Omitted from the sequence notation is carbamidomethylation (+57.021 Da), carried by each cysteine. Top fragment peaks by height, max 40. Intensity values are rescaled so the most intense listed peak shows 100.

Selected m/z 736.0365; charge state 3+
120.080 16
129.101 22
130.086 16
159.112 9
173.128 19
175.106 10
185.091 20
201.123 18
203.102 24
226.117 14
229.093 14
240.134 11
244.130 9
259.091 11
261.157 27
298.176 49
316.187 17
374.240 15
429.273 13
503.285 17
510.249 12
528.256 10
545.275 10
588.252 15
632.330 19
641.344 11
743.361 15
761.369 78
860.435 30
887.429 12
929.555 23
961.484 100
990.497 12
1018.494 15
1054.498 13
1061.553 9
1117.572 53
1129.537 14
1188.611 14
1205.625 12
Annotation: 961.484 [y(8)], 761.369 [y(6)], 1117.572 [y(10)], 298.176 [b(3)-H2O], 860.435 [y(7)], 261.157 [y(2)], 203.102 [b(2)], 129.101 [y(1)-H2O], 185.091 [b(2)-H2O], 173.128 [VT-CO internal], 632.330 [y(5)], 201.123 [VT internal], 503.285 [y(4)], 316.187 [b(3)], 130.086 [y(1)-NH3], 743.361 [y(6)-H2O], 374.240 [y(3)], 1018.494 [b(9)], 1129.537 [b(11)-NH3], 1188.611 [y(11)], 229.093 [NN internal], 429.273 [b(4)], 887.429 [b(8)-NH3], 990.497 [a(9)], 641.344 [b(6)-H2O], 259.091 [EE internal], 175.106 [a(2)], 244.130 [y(2)-NH3]
Putative peptide: TTLLTEMNNAGVTVEEEINK
Conf.: 99%
PTMs: none; Molecular formula: C92H156N24O36S; Theoretical neutral mass: 2205.0835 Da; Share of listed intensity explained: 81%; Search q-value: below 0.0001; Protein match: Transmembrane protein (TGME49_203600, S8GNF7); Neutral mass: 2205.088 Da; Order not shown by the fragments: T5-N9, G11-V12, N19-K20

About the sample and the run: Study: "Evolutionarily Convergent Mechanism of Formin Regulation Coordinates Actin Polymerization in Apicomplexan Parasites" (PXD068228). The sample material stems from Toxoplasma gondii ME49. Experimental condition: strain: ME49; extract: in-gel tryptic digest. The proteins had been digested by trypsin. Recorded on Orbitrap Eclipse.